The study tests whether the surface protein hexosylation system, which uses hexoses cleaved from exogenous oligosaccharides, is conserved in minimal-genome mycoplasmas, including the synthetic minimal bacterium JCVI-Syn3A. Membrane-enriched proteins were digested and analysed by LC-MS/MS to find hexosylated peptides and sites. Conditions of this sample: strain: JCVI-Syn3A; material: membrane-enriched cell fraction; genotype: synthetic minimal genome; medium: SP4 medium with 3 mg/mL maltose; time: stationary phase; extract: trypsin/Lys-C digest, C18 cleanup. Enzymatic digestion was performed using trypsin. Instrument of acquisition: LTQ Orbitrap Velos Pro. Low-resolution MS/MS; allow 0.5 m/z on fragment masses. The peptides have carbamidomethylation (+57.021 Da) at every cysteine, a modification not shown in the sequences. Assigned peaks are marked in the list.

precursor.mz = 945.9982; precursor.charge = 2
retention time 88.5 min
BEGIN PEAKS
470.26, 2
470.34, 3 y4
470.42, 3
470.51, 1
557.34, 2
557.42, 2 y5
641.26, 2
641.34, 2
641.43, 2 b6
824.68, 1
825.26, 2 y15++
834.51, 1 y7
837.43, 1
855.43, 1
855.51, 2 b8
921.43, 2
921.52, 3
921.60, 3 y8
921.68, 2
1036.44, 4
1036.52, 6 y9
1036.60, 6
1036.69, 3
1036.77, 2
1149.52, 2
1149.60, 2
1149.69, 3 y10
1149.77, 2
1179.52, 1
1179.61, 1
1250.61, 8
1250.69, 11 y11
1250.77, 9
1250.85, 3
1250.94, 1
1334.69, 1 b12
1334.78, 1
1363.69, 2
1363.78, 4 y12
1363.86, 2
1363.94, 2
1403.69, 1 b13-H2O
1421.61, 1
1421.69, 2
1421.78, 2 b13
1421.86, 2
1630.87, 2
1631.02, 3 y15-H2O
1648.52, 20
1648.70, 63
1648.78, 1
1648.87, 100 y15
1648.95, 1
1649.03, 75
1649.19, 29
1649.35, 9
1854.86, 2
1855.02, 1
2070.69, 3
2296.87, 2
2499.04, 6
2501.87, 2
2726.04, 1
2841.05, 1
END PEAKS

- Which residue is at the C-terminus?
  Lysine, symbol K.

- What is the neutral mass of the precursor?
  A neutral mass of 1889.982 Da follows from (m/z − 1.00728) × 2.

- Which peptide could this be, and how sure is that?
  IEPGMITIDSNYSPIIK, probability 99%